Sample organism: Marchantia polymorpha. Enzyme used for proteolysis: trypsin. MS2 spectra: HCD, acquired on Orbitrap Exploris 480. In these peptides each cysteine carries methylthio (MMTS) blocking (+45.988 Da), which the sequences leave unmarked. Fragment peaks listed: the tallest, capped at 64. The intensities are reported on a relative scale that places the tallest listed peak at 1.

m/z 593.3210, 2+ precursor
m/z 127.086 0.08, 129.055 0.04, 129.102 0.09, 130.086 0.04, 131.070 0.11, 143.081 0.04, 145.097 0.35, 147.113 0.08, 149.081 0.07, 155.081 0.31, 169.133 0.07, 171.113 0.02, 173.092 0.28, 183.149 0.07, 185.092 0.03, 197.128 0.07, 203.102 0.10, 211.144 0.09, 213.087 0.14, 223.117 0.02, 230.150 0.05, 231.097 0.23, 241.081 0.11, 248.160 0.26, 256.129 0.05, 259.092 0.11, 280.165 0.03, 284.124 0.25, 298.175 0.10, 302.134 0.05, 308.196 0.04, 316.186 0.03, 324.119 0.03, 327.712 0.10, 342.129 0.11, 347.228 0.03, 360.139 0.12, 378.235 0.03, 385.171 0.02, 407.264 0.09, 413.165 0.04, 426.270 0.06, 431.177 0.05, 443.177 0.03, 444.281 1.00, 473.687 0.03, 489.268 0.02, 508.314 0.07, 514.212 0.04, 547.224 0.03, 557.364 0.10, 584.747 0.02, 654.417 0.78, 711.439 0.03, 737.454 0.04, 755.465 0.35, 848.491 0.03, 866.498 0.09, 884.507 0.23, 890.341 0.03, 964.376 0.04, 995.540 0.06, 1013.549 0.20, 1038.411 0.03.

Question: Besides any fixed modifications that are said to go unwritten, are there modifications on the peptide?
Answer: No reportable modification.

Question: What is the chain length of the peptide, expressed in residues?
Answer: Residue count: 11.

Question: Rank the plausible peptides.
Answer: ATEETPLPVTK
Chance of being right: 99%

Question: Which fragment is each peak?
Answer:
- 129.102: y1-H2O
- 130.086: y1-NH3
- 145.097: a2
- 147.113: y1
- 155.081: b2-H2O
- 169.133: PV-CO internal
- 173.092: b2
- 183.149: PL-CO internal
- 197.128: PV internal
- 203.102: TE-CO internal
- 211.144: PL internal
- 213.087: TE-H2O internal
- 230.150: y2-H2O
- 231.097: TE internal
- 241.081: EE-H2O internal
- 248.160: y2
- 259.092: EE internal
- 280.165: PVT-H2O internal
- 284.124: b3-H2O
- 298.175: PVT internal
- 302.134: b3
- 308.196: PLP internal
- 327.712: y6 2+
- 342.129: TEE-H2O internal
- 347.228: y3
- 360.139: TEE internal
- 378.235: y7 2+
- 407.264: PLPV internal
- 413.165: b4-H2O
- 426.270: y4-H2O
- 431.177: b4
- 444.281: y4
- 508.314: PLPVT internal
- 514.212: b5-H2O
- 557.364: y5
- 654.417: y6
- 737.454: y7-H2O
- 755.465: y7
- 866.498: y8-H2O
- 884.507: y8
- 995.540: y9-H2O
- 1013.549: y9